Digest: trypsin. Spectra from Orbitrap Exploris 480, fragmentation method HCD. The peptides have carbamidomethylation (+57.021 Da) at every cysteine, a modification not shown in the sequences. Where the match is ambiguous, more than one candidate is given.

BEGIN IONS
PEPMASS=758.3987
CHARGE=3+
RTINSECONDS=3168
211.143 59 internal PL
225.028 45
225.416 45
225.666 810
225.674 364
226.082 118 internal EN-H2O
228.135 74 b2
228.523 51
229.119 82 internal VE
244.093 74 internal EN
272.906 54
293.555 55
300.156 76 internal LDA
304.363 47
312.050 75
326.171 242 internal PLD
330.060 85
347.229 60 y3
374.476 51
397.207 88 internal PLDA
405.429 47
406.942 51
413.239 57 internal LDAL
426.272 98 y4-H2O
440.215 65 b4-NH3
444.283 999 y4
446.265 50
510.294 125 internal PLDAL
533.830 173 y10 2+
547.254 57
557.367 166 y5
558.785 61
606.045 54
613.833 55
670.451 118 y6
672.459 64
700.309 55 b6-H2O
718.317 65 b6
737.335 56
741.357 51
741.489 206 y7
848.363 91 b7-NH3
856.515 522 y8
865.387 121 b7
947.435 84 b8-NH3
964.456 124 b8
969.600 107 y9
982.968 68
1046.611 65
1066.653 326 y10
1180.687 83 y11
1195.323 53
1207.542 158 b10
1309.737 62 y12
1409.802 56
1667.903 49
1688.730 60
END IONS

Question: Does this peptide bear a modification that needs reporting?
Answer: Nope.

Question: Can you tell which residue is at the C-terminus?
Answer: K, that is, lysine.

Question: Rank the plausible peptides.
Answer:
1. INTQCTFVENPLDALIPSLK (very strong)

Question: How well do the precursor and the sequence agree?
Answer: Expected m/z 758.3997; deviation -1.3 ppm.

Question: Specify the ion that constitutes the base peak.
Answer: m/z 444.283 is identified as y4, representing the last 4 residues (PSLK), charge 1+.